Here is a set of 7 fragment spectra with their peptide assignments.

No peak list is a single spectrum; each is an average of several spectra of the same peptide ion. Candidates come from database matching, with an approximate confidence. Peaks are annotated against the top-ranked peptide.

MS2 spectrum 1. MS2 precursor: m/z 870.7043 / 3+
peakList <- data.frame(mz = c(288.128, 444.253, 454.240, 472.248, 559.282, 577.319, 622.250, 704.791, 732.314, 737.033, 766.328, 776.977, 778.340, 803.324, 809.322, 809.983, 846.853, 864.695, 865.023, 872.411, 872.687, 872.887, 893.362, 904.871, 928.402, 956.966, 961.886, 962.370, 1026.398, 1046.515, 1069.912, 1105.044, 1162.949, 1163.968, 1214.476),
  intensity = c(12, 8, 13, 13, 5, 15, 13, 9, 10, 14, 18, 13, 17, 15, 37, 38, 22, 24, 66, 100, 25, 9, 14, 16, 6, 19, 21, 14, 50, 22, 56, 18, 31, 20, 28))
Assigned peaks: 622.250 is y5; 778.340 is y7 +GV; 893.362 is y8 +D; 846.853 is y14++; 961.886 is y16++ +DD; 1026.398 is y17++ +E; 1069.912 is y18++ +S; 1162.949 is y19++ +W; 809.322 is y20+++ +T; 472.248 is b4; 559.282 is b5 +S; 454.240 is b4-H2O; 444.253 is a4; 864.695 is precursor-H2O+++; 865.023 is precursor-NH3+++; 288.128 is TW internal
Likeliest peptide: LATWSEDDERPC(cam)AWDGVTC(cam)DAR
Match confidence: probable
PTMs: carbamidomethylation on C12 and carbamidomethylation on C19 | Molecular formula: C108H160N32O40S2

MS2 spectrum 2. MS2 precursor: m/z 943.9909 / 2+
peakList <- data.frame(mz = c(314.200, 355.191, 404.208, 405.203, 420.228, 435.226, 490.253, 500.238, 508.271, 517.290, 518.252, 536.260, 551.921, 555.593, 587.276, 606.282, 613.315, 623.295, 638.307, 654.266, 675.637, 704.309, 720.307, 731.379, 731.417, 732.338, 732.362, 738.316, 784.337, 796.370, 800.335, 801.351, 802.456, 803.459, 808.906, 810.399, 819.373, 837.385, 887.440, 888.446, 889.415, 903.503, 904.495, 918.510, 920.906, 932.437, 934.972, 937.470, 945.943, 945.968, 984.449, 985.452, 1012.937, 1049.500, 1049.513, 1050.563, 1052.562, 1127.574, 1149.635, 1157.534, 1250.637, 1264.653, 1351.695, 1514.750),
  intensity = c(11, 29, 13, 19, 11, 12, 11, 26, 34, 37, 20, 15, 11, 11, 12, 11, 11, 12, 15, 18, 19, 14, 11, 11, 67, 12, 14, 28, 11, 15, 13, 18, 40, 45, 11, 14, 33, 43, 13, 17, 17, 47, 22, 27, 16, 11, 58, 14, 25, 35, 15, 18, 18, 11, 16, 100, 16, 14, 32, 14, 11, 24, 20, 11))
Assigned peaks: 404.208 is y4; 517.290 is y5 +L; 731.417 is y7 +TI; 802.456 is y8 +A; 903.503 is y9 +T; 1050.563 is y10 +F; 1149.635 is y11 +V; 1264.653 is y12 +D; 1351.695 is y13 +S; 1514.750 is y14 +Y; 887.440 is y17++ +AST; 536.260 is b5; 623.295 is b6 +S; 738.316 is b7 +D; 837.385 is b8 +V; 984.449 is b9 +F; 355.191 is b4-H2O; 518.252 is b5-H2O; 720.307 is b7-H2O; 819.373 is b8-H2O; 508.271 is a5; 934.972 is precursor-H2O++; 904.495 is y9 M+1; 985.452 is b9 M+1
Likeliest peptide: IASTYSDVFTATILDAAK
Match confidence: secure
PTMs: none | Molecular formula: C85H135N19O29

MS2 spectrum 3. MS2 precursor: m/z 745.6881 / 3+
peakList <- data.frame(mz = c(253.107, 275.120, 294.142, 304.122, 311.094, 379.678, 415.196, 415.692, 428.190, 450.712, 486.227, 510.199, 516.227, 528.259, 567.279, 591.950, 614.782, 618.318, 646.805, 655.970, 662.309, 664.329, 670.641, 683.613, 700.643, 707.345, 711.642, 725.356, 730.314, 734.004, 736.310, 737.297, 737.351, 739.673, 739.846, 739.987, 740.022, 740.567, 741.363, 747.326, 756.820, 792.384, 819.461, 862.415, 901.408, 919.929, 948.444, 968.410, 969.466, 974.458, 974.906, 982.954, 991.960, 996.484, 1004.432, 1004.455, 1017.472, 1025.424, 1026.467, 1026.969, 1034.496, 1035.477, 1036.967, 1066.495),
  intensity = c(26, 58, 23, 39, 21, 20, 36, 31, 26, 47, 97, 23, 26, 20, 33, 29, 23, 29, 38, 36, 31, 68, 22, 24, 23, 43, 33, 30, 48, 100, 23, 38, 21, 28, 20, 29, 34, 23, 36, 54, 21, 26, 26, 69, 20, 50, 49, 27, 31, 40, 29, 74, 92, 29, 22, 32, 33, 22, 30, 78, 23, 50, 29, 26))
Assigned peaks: 1004.455 is y9; 275.120 is b2 +HH; 516.227 is b5 +PGS; 379.678 is b7++ +IE; 415.196 is b8++ +A; 450.712 is b9++ +A; 486.227 is b10++ +A; 862.415 is b16++; 919.929 is b17++ +D; 948.444 is b18++ +G; 991.960 is b19++ +S; 1035.477 is b20++ +S; 982.954 is b19-H2O++; 1026.467 is b20-H2O++; 739.673 is precursor-H2O+++; 415.692 is b8++ M+1
Likeliest peptide: HHPGSIEAAAIM(ox)EHILDGSSF
Match confidence: secure
PTMs: oxidation on M12 | Molecular formula: C97H147N27O32S | Source protein: Phenylalanine/tyrosine ammonia-lyase (PAL1, Q8VXG7)

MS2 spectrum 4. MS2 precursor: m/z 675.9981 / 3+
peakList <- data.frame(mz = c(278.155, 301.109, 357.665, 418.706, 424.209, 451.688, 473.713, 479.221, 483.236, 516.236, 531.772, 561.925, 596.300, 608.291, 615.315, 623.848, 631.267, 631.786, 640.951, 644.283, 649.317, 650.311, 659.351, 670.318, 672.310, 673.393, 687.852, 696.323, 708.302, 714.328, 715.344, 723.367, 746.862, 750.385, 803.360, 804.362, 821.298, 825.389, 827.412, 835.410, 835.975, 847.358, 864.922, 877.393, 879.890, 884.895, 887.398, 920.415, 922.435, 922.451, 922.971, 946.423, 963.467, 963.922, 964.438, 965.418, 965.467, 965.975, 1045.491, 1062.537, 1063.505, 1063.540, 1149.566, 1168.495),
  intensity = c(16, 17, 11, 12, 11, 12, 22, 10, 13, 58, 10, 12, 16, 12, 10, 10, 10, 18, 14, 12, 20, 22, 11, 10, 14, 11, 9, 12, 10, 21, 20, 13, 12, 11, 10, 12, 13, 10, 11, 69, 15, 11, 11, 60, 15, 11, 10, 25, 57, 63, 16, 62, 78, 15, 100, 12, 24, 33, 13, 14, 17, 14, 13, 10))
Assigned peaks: 278.155 is y2 +MK; 649.317 is y5 +EEI; 835.410 is y7 +SV; 963.467 is y8 +Q; 1062.537 is y9 +V; 531.772 is y9++; 1149.566 is y10 +S; 516.236 is b5; 714.328 is b7 +PT; 357.665 is b7++; 877.393 is b8 +Y; 964.438 is b9 +S; 1063.505 is b10 +V; 746.862 is y13-H2O++; 696.323 is b7-H2O; 946.423 is b9-H2O; 473.713 is b9-H2O++; 1045.491 is b10-H2O; 631.267 is b12-NH3++; 670.318 is precursor-NH3+++; 1063.540 is y9 M+1
Likeliest peptide: KDNSAPTYSVQSVEEIMK
Match confidence: probable
PTMs: none | Molecular formula: C86H140N22O32S

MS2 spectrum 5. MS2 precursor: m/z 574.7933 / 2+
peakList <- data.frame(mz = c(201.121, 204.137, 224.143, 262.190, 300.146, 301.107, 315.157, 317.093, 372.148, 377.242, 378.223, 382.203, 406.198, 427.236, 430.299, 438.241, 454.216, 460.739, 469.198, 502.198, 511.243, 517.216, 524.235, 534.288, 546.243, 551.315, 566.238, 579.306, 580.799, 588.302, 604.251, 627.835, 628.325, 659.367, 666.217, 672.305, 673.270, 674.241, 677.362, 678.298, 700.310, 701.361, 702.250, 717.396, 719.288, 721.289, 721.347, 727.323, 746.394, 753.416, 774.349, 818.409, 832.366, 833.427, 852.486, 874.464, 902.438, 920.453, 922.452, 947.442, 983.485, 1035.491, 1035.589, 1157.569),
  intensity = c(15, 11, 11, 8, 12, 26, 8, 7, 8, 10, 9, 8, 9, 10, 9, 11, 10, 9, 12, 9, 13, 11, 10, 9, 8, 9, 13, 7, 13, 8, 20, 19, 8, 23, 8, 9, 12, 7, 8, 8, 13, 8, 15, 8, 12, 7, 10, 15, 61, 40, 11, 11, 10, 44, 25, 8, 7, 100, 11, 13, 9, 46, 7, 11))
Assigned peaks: 204.137 is y2 +GK; 430.299 is y4 +LI; 659.367 is y6 +ND; 746.394 is y7 +S; 833.427 is y8 +S; 920.453 is y9 +S; 460.739 is y9++; 1035.491 is y10 +D; 604.251 is b6; 719.288 is b7 +D; 832.366 is b8 +L; 902.438 is y9-H2O; 702.250 is b7-NH3; 201.121 is a2
Likeliest peptide: LDSSSNDLIGK
Match confidence: secure
PTMs: none | Molecular formula: C47H81N13O20

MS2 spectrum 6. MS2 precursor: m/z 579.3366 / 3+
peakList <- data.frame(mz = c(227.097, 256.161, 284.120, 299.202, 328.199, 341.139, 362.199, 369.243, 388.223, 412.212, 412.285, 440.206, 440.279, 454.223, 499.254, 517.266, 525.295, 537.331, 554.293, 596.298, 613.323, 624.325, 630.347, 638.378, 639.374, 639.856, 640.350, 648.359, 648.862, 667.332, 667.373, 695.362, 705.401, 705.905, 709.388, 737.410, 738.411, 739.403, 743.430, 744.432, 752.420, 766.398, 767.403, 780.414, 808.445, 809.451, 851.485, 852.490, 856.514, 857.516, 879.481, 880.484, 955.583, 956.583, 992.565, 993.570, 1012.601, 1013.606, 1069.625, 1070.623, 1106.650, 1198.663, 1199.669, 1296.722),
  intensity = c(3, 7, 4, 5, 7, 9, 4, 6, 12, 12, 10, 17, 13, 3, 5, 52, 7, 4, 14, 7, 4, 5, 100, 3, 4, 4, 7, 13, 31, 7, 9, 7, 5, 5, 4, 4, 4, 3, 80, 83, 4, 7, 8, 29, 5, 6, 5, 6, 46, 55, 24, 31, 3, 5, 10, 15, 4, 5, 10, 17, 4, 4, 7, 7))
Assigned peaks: 744.432 is y6; 857.516 is y7 +L; 956.583 is y8 +V; 1013.606 is y9 +G; 1070.623 is y10 +G; 1199.669 is y11 +E; 1296.722 is y12 +P; 648.862 is y12++; 705.401 is y13++ +L; 256.161 is b3 +LAA; 440.279 is b5 +AL; 537.331 is b6 +P; 780.414 is b9 +EGG; 879.481 is b10 +V; 992.565 is b11 +L; 613.323 is y5-H2O; 639.856 is y12-H2O++; 640.350 is y12-NH3++; 648.359 is b7-H2O; 412.285 is a5; 752.420 is a9; 284.120 is PEG internal; 705.905 is y13++ M+1
Likeliest peptide: LAAALPEGGVLLLEN(deam)VR
Match confidence: secure
PTMs: deamidation on N15 | Molecular formula: C78H134N20O24

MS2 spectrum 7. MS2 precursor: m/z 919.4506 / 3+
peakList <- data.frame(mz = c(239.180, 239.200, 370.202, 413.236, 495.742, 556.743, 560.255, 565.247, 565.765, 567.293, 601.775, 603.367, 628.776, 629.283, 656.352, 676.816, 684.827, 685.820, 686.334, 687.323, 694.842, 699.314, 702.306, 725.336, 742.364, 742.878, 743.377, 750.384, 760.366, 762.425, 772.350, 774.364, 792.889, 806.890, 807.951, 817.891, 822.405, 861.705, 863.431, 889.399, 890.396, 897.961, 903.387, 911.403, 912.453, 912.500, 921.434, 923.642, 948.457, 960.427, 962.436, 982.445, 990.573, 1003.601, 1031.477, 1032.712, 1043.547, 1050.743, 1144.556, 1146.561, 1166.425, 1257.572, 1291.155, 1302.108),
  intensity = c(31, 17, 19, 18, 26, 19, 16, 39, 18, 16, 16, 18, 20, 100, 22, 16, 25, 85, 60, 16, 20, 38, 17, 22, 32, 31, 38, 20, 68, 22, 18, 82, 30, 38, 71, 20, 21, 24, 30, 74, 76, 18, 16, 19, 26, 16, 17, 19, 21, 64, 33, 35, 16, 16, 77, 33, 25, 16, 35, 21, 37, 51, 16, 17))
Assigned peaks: 774.364 is y7; 889.399 is y8 +D; 960.427 is y9 +A; 1031.477 is y10 +A; 1144.556 is y11 +L; 750.384 is y14++ +LLE; 911.403 is b8; 982.445 is b9 +A; 565.247 is b10++ +F; 1257.572 is b12 +AG; 629.283 is b12++; 685.820 is b13++ +L; 742.364 is b14++ +L; 806.890 is b15++ +E; 863.431 is b16++ +L; 628.776 is y12-NH3++; 684.827 is y13-H2O++; 676.816 is b13-H2O++; 413.236 is GLLE internal; 742.878 is b14++ M+1; 743.377 is b14++ M+2; 890.396 is y8 M+1
Likeliest peptide: HLTVDTEDAFAGLLELAADDNAEGLR
Match confidence: probable
PTMs: none | Molecular formula: C118H186N32O44

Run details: The sample originates from Zea mays. MS/MS fragmentation: CID.